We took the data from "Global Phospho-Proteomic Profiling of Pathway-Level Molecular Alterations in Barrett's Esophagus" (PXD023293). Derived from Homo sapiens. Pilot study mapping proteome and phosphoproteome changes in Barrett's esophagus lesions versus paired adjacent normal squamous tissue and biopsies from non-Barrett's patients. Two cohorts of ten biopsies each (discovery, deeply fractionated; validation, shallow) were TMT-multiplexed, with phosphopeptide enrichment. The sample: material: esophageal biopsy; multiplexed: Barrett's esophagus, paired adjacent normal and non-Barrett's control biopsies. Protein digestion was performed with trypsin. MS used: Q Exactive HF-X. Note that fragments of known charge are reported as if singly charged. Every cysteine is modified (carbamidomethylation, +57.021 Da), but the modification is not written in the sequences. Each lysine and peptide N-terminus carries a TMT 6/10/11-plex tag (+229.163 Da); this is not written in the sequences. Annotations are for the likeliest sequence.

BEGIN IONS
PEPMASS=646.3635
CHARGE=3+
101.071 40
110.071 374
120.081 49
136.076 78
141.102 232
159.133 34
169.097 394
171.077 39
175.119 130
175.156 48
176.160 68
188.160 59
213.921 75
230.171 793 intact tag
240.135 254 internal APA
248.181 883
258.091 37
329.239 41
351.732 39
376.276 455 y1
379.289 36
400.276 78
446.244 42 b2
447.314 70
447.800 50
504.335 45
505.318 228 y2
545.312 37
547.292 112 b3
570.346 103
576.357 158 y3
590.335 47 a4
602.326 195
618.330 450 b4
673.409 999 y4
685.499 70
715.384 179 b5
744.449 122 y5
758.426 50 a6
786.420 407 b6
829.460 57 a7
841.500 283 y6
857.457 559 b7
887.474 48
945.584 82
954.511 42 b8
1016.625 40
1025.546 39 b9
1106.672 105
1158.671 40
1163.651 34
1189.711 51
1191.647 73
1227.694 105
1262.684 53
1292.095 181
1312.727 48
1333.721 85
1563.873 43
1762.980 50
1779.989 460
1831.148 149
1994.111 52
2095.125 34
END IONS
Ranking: {"SETAPAAPAAPAPAEK": "probable", "SETAPAAPAAAPPAEK": "unlikely"}
Different peptides fit this precursor.
Modifications: only the fixed ones
Monoisotopic mass: 1936.0671 Da
Error: +0.8 ppm
Precursor neutral mass: 1936.069 Da